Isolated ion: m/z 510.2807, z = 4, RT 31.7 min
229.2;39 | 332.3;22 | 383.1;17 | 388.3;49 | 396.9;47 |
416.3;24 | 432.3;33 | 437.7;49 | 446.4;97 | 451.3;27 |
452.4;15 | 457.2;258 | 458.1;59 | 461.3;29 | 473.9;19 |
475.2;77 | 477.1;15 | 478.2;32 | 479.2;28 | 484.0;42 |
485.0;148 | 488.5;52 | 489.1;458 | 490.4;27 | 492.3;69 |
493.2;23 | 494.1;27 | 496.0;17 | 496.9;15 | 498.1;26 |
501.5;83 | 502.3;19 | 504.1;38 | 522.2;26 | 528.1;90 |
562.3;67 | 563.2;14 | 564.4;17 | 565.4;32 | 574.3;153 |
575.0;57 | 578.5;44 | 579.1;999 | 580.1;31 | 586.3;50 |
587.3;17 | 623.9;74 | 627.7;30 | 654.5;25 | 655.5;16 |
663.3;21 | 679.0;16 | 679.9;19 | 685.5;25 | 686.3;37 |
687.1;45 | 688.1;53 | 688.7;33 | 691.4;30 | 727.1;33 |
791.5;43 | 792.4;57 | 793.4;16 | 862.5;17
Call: VLHNAQEVEK(+304.21)EPGQR, high
Modified residues: a TMTpro tag on K10; Molecular formula: C81[13C]7H145N25[15N]2O28; Monoisotopic mass: 2037.0928 Da; Precursor mass error: +0.4 ppm; Share of listed intensity explained: 26%; Bond coverage: 5 of 14; Protein: DNA ligase 3 (LIG3, P49916); Location: 454-468; Measured neutral mass: 2037.094 Da; Residues whose order the peaks leave open: V1-Q6, E9-K10, P12-R15
Fragment matches: 446.4: b8²⁺ | 457.2: y4 | 458.1: y4 13C | 485.0: b10³⁺ | 528.1: b11³⁺ | 574.3: y7²⁺ | 586.3: y5 | 587.3: y5 13C | 623.9: y8²⁺ | 663.3: b6 | 791.5: b11²⁺ | 792.4: b7 | 793.4: b7 13C

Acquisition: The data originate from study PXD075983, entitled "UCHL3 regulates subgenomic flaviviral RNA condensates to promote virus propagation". Sampled organism(s): Homo sapiens. Conditions of this sample: strain: HEK293; material: streptavidin pulldown of cell lysate; extract: biotinylated proteins (BASU proximity labelling, streptavidin enrichment); mixed conditions: ZIKV sfRNA-BoxB or control RNA motif, Zika virus or mock infection. Proteins were cut into peptides with trypsin. Mass spectrometer Q Exactive HF, fragmentation CID. Fragment masses are of low resolution, good to about 0.5 m/z.